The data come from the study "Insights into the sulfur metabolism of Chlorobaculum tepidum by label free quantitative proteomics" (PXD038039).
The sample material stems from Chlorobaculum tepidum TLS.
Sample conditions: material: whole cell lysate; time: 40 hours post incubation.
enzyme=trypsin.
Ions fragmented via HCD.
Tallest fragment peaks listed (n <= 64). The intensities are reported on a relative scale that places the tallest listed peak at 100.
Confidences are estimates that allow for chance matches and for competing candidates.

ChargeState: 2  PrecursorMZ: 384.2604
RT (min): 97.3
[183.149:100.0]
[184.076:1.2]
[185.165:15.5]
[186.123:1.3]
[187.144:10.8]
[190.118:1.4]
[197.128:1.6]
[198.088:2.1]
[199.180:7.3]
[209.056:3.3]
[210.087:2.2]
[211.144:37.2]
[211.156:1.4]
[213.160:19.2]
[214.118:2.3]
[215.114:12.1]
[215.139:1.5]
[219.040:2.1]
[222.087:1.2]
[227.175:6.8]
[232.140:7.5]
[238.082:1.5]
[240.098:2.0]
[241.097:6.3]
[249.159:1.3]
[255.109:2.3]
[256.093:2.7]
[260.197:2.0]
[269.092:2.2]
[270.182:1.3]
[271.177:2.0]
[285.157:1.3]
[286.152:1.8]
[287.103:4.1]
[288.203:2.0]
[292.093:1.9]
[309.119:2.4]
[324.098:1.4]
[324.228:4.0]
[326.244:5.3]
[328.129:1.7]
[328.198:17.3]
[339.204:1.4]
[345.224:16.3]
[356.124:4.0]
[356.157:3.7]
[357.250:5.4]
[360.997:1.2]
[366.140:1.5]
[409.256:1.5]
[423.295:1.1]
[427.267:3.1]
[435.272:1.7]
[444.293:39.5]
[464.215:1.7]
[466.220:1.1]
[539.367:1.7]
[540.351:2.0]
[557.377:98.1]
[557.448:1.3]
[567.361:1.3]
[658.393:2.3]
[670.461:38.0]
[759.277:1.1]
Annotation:
183.15: a2
185.17: internal IV-CO
199.18: internal II-CO
211.14: b2
213.16: internal IV
215.11: y2-NH3
227.18: internal II
232.14: y2
270.18: internal VIG
324.23: b3
326.24: internal IIV
328.20: y3-NH3
345.22: y3
423.30: b4
427.27: y4-NH3
444.29: y4
540.35: y5-NH3
557.38: y5
670.46: y6
Best hit: PIIVIGR 99%
Modified residues: none
Calculated mass: 766.5065 Da
Mass error: -0.3 ppm
Share of listed intensity explained: 81%
Bond coverage: 5 of 6
Source protein: Phosphoglucomutase/phosphomannomutase family protein (CT0260, Q8KFR2)
Protein's organism: Chlorobaculum tepidum
Neutral mass: 766.506 Da
Stretches of unproven order: G6-R7